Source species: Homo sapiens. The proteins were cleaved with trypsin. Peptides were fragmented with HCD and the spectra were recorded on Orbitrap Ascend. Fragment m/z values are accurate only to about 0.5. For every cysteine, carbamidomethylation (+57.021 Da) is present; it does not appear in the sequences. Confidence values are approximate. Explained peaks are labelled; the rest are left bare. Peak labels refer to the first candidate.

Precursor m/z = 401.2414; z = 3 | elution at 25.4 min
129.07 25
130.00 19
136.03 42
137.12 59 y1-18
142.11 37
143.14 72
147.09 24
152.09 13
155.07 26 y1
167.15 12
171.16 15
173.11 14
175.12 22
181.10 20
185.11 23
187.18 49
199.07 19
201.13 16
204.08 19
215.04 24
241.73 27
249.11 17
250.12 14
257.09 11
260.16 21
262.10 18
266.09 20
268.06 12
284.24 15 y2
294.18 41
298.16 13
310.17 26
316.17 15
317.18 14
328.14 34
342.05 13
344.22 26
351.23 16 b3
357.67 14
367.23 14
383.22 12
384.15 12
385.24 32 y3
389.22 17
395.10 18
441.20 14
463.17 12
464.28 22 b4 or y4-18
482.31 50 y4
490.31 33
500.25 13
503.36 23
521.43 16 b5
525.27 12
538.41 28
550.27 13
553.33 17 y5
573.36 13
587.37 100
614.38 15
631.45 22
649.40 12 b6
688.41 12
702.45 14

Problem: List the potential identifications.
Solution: K[+8.0142]ITIGQAPTEK[+8.0142]
Match confidence: 99%

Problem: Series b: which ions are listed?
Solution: b3, b5 and b6.

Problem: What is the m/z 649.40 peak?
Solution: Identity of m/z 649.40: b6 - the first 6 residues (KITIGQ), charge 1+.

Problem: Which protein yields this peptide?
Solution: C-1-tetrahydrofolate synthase, cytoplasmic (MTHFD1, P11586), residues 543 to 553.